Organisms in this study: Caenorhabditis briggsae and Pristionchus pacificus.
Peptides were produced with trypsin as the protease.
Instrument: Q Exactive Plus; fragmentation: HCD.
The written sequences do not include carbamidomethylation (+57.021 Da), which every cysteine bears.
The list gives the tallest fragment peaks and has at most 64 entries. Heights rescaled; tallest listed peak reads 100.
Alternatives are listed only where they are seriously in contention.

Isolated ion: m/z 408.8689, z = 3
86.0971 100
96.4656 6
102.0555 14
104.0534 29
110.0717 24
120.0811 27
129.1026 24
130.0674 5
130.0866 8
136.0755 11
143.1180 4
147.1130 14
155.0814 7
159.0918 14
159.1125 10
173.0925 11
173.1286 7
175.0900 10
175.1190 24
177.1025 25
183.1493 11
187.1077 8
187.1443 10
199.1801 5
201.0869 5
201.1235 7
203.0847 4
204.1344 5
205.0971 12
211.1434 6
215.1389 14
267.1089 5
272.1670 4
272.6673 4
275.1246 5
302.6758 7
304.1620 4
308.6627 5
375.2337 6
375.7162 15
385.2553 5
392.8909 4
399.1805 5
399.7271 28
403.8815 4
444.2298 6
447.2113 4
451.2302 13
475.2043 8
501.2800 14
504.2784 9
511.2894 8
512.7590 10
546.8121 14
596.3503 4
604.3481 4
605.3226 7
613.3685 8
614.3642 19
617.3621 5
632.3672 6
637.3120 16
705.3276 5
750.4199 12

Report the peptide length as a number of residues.
Residue count: 9.

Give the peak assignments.
175.1190 (y1); 304.1620 (y2); 451.2302 (y3); 637.3120 (y4); 444.2298 (y6^2); 512.7590 (y7^2); 201.0869 (b2); 475.2043 (b4); 173.0925 (a2); 447.2113 (a4); 86.0971 (immonium L/I); 102.0555 (immonium E); 110.0717 (immonium H); 120.0811 (immonium F); 159.0918 (immonium W)

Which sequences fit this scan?
1) AEHHIWFER | 0.99

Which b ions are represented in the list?
b2 and b4.

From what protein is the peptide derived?
Acl-5 (WBGene00108431, A0A2A6D0R1, Pristionchus pacificus), residues 1378 to 1386.

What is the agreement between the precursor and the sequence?
Against the calculated m/z of 408.8685, the error is +1.0 ppm.

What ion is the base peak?
For m/z 86.0971, the assignment is immonium L/I: the immonium ion of leucine or isoleucine.